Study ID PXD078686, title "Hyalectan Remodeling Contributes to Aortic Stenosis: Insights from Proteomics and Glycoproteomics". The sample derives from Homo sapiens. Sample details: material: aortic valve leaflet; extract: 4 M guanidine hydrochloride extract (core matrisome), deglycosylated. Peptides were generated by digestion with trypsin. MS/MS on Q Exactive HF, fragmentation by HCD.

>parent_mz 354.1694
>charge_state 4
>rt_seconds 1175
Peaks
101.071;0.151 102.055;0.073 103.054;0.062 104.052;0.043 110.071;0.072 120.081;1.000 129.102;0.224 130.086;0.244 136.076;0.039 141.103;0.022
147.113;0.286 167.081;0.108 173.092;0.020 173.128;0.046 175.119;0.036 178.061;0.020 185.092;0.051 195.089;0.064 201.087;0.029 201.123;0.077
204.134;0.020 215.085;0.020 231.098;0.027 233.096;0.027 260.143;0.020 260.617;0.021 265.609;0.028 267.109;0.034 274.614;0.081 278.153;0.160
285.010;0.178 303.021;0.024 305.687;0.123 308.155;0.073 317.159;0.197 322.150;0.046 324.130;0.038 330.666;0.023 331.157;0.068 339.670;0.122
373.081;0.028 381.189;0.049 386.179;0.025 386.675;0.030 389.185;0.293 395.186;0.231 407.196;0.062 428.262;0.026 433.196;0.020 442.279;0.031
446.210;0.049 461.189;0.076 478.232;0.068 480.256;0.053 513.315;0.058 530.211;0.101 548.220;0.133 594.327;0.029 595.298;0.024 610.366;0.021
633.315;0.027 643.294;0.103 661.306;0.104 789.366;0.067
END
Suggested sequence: GHEHSIQFAEMK, 99%
Modifications: none
Monoisotopic mass: 1412.6507 Da
Error: -1.5 ppm
Explained intensity: 73%
Bonds covered: 10 of 11
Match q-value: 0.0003
Protein match: Tenascin (TNC, P24821)
Position in protein: 2174-2185
Protein's organism: Homo sapiens
Stretches of unproven order: G1-H2
Matched peaks:
m/z 147.113: y1+
m/z 278.153: y2+
m/z 407.196: y3+
m/z 478.232: y4+
m/z 195.089: b2+
m/z 324.130: b3+
m/z 461.189: b4+
m/z 231.098: b4++
m/z 548.220: b5+
m/z 274.614: b5++
m/z 661.306: b6+
m/z 331.157: b6++
m/z 789.366: b7+
m/z 395.186: b7++
m/z 129.102: y1-H2O+
m/z 130.086: y1-NH3+
m/z 260.143: y2-H2O+
m/z 389.185: y3-H2O+
m/z 530.211: b5-H2O+
m/z 265.609: b5-H2O++
m/z 643.294: b6-H2O+
m/z 322.150: b6-H2O++
m/z 386.179: b7-H2O++
m/z 386.675: b7-NH3++
m/z 433.196: a4+
m/z 633.315: a6+
m/z 173.092: internal AE-CO
m/z 173.128: internal SI-CO
m/z 201.087: internal AE
m/z 201.123: internal SI
m/z 267.109: internal HE
m/z 101.071: Imm-Q
m/z 102.055: Imm-E
m/z 104.052: Imm-M
m/z 110.071: Imm-H
m/z 120.081: Imm-F